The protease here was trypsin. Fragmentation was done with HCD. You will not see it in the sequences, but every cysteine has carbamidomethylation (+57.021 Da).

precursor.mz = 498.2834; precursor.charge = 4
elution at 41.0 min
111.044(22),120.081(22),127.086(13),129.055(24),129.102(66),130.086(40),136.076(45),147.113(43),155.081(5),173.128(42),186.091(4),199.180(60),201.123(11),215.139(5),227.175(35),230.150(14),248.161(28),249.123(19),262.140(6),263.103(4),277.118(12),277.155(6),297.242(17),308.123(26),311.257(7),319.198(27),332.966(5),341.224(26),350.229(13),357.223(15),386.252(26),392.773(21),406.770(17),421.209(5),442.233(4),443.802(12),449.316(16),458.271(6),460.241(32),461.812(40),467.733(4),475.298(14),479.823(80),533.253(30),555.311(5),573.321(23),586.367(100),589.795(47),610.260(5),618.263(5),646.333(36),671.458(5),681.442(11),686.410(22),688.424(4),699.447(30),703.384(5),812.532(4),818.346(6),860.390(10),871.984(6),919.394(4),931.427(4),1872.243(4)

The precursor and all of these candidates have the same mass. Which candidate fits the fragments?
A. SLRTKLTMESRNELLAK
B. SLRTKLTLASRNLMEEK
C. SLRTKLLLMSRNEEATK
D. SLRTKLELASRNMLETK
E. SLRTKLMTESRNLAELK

C (SLRTKLLLMSRNEEATK). Matched b and y ions by option: 8 for A, 9 for B, 16 for C, 10 for D and 8 for E.

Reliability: near certain, 99%
Peak assignments:
- b5, 586.37
- y1-H2O, 129.10
- internal LL-CO, 199.18
- y10++, 589.80
- y1, 147.11
- a2, 173.13
- y1-NH3, 130.09
- y11++, 646.33
- internal LL, 227.18
- b6, 699.45
- y9++, 533.25
- y2, 248.16
- y3, 319.20
- internal RTK, 386.25
- b6-H2O++, 341.22
- b7++, 406.77
- b3, 357.22
- y2-H2O, 230.15
- b6++, 350.23
- b2, 201.12
- b6-H2O, 681.44
- b4, 458.27
- b15++, 871.98
- a6, 671.46
- b7, 812.53
- y8++, 467.73